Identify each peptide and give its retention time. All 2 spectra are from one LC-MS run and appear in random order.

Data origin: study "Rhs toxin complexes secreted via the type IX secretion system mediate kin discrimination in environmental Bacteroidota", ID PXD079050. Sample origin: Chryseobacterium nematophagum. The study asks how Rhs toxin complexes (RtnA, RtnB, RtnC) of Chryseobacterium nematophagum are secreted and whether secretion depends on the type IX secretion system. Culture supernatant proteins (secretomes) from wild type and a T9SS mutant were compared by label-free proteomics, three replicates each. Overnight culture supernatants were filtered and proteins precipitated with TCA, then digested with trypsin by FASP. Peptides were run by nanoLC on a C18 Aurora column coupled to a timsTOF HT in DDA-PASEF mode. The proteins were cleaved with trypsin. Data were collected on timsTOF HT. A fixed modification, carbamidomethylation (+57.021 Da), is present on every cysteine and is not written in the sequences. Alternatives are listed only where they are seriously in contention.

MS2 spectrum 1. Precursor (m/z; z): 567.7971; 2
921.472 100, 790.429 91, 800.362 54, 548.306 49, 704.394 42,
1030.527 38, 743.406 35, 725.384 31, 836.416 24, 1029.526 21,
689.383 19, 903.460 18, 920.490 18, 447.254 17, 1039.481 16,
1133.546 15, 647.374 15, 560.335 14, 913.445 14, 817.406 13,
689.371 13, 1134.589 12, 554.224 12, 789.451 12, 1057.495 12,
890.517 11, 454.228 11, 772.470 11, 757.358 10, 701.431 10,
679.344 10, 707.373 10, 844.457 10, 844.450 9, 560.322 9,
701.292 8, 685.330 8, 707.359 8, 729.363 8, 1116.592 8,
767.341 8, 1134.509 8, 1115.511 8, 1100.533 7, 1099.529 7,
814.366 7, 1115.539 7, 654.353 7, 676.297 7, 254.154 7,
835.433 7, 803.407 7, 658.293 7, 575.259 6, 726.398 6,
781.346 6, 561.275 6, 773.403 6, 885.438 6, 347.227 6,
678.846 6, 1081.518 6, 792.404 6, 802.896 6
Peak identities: 347.227: y3 +TVK; 560.335: y5 +NV; 689.383: y6 +Q(+0.98); 790.429: y7 +T; 921.472: y8 +M; 575.259: b5; 773.403: y7-NH3; 903.460: y8-H2O
Top hit: NVMTQ(+0.98)NVTVK
Confidence: 0.95
Retention time: 27.1 min

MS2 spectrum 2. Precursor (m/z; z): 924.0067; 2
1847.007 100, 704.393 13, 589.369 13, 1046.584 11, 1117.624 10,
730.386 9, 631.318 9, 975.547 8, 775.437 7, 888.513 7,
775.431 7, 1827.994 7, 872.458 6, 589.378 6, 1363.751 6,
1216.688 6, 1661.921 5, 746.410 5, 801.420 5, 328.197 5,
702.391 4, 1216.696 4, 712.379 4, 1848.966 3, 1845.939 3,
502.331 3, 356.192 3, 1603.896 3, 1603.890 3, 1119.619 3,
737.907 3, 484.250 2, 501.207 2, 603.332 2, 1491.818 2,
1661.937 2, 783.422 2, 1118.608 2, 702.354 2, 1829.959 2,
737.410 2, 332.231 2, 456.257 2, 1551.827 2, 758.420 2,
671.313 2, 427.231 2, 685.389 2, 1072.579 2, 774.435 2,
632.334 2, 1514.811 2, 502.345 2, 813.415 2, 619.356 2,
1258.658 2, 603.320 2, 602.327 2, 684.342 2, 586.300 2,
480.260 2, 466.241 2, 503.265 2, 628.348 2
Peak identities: 332.231: y3 +KGK; 502.331: y5 +GL; 589.369: y6 +S; 704.393: y7 +N(+0.98); 775.431: y8 +A; 888.513: y9 +I; 975.547: y10 +S; 1046.584: y11 +A; 1117.624: y12 +A; 1216.688: y13 +V; 1363.751: y14 +F; 1491.818: y15 +Q; 746.410: y15²⁺; 1661.921: y17 +GL; 356.192: b5; 484.250: b6 +Q; 631.318: b7 +F; 730.386: b8 +V; 801.420: b9 +A; 872.458: b10 +A; 1072.579: b12 +SI; 737.410: y15-H2O²⁺; 737.907: y15-NH3²⁺; 466.241: b6-H2O; 712.379: b8-H2O; 783.422: b9-H2O; 328.197: a5; 456.257: a6; 603.320: a7; 702.391: a8; 1847.007: prec
Top hit: GGAGLQFVAASIAN(+0.98)SGLKGK
Confidence: 0.99
Retention time: 41.9 min